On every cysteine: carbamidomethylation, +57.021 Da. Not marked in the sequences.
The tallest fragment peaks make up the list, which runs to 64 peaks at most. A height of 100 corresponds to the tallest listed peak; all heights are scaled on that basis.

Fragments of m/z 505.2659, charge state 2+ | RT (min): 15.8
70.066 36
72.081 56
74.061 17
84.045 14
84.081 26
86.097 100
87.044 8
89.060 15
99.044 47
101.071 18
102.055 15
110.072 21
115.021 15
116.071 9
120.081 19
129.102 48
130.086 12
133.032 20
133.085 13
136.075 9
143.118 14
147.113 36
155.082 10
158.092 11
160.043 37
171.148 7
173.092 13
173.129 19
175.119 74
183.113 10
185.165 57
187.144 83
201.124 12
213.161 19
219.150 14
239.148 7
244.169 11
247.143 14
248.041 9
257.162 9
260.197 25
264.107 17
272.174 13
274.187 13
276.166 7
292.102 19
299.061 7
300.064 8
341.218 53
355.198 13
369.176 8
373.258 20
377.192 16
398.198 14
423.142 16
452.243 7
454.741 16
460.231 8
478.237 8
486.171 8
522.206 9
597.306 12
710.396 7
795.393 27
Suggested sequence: TLD[Dehydrated]GHMVVR
Estimated probability: 85%
Modified residues: dehydration on D3
Chemical formula: C43H72N14O12S
Monoisotopic mass: 1008.5175 Da
Mass error: -0.2 ppm
From protein: Neural cell adhesion molecule 1 (Ncam1, P13595)
Precursor neutral mass: 1008.517 Da
Matched peaks:
mz,ion
72.081,immonium V
74.061,a1
86.097,immonium L/I
110.072,immonium H
158.092,y1-NH3
175.119,y1
187.144,a2
257.162,y2-NH3
274.187,y2
292.102,int. D[Dehydrated]GH
369.176,b4
373.258,y3
398.198,y7++
423.142,int. D[Dehydrated]GHM
454.741,y8++
795.393,y7

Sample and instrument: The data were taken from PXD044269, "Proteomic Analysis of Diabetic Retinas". Sample: Mus musculus. Enzymatic digestion was performed using trypsin. Peptides were fragmented with HCD and the spectra were recorded on LTQ Orbitrap Velos.